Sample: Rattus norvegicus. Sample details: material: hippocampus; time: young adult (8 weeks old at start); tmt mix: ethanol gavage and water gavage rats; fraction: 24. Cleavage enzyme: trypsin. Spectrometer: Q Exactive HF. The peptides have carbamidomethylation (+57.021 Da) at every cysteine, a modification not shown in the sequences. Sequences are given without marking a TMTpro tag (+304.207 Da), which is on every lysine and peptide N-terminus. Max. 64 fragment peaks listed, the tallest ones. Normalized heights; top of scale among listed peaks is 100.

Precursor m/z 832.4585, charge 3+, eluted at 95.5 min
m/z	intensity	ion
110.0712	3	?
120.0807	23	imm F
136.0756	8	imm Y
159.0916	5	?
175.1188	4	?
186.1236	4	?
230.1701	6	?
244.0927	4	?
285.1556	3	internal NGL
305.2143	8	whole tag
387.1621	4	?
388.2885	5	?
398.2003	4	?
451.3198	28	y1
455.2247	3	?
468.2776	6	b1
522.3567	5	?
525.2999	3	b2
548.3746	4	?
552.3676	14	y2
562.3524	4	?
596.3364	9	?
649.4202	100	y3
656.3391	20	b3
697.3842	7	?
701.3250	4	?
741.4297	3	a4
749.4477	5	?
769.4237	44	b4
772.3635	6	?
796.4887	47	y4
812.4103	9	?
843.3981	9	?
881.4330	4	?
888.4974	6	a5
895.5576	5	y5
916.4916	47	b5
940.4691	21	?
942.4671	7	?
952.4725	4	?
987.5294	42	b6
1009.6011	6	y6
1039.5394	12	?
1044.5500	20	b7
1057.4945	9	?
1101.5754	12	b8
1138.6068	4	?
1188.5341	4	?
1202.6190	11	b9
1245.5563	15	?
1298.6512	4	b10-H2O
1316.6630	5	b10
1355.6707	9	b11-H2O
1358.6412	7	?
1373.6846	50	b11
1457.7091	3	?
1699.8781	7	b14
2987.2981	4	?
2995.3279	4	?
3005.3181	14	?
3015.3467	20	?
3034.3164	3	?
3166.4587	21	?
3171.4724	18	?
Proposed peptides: {"YGMLFAGGTNGLNVFPTK": 0.99}
Chemical formula: C103[13C]14H181N23[15N]4O30S; Monoisotopic mass: 2494.3539 Da; Precursor mass error: -0.1 ppm; Intensity explained: 66%; Bond coverage: 17 of 17; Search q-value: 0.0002; Source protein: Nucleoporin 214 (Nup214, D4ACK1); Residues: 48-65; Taxon: Rattus norvegicus; Stretches of unproven order: none